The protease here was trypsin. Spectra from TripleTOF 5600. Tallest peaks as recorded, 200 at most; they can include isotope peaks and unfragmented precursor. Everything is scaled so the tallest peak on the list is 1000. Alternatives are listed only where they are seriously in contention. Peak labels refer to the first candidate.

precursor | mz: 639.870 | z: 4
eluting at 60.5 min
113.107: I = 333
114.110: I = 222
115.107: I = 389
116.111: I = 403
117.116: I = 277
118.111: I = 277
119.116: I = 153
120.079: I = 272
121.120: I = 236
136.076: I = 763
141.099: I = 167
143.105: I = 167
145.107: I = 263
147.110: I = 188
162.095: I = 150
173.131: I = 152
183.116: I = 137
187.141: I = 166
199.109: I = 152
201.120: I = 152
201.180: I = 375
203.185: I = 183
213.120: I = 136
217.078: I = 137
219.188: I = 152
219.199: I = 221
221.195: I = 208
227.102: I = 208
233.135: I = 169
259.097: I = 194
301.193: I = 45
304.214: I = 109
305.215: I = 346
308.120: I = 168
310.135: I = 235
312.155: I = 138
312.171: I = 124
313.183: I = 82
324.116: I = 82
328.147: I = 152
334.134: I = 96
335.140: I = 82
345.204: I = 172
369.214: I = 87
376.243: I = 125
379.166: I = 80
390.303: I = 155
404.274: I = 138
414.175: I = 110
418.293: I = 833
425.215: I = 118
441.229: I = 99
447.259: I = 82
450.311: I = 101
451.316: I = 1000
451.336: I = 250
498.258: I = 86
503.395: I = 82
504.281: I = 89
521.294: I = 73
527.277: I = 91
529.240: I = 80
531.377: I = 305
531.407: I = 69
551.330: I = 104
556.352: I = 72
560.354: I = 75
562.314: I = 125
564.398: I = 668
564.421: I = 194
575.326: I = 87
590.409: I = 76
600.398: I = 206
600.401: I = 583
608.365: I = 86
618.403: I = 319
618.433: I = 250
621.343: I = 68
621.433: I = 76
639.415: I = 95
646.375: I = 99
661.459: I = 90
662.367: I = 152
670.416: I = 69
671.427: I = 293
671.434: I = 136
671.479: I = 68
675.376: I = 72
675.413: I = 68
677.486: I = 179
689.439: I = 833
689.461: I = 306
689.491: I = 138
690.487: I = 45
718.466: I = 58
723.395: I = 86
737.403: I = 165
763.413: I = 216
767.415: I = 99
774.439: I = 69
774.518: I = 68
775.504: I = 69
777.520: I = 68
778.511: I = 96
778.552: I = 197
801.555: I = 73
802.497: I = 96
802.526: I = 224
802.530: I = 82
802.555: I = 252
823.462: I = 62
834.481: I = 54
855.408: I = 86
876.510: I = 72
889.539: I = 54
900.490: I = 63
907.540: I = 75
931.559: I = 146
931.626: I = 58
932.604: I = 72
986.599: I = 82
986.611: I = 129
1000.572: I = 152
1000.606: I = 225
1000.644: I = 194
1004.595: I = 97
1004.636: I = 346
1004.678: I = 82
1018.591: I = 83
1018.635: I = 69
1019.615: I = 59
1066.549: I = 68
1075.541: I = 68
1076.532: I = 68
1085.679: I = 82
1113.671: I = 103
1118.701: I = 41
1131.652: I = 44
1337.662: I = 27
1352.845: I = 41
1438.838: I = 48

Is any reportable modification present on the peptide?
Yes, as follows: an iTRAQ 8-plex tag on the N-terminus and an iTRAQ 8-plex tag on K18.

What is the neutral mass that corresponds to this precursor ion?
The value is 2555.451 Da, the product of (m/z − 1.00728) and 4.

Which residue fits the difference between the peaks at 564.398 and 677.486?
The peaks are 113.088 apart, matching leucine or isoleucine (L/I) with residue mass 113.084.

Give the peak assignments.
451.316: y1+ +K[iTRAQ8plex] | 564.398: y2+ +L | 677.486: y3+ +L | 1004.636: y6+ +PET | 418.293: b1+ +[iTRAQ8plex]-L | 531.377: b2+ +L | 618.403: b3+ +S | 689.439: b4+ +A | 802.530: b5+ +L | 931.559: b6+ +E | 1018.591: b7+ +S | 986.611: y6-H2O+ | 551.330: y7-NH3++ | 600.401: b3-H2O+ | 671.434: b4-H2O+ | 1000.606: b7-H2O+ | 1113.671: b8-H2O+ | 390.303: a1+ | 503.395: a2+ | 590.409: a3+ | 308.120: int SGY | 310.135: int PET-H2O | 328.147: int PET | 441.229: int PETL | 136.076: imm Y | 113.107: reporter | 114.110: reporter | 115.107: reporter | 116.111: reporter | 117.116: reporter | 118.111: reporter | 119.116: reporter | 121.120: reporter

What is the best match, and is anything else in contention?
[iTRAQ8plex]-LLSALESISGYNPETLLK[iTRAQ8plex], high, 99%

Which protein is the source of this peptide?
CNH domain-containing protein (Ahy_Scaffold1g106769, A0A444WS48), residues 698 to 715 (not unique: other genes encoding it, 1).

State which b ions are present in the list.
b1, b2, b3, b4, b5, b6 and b7.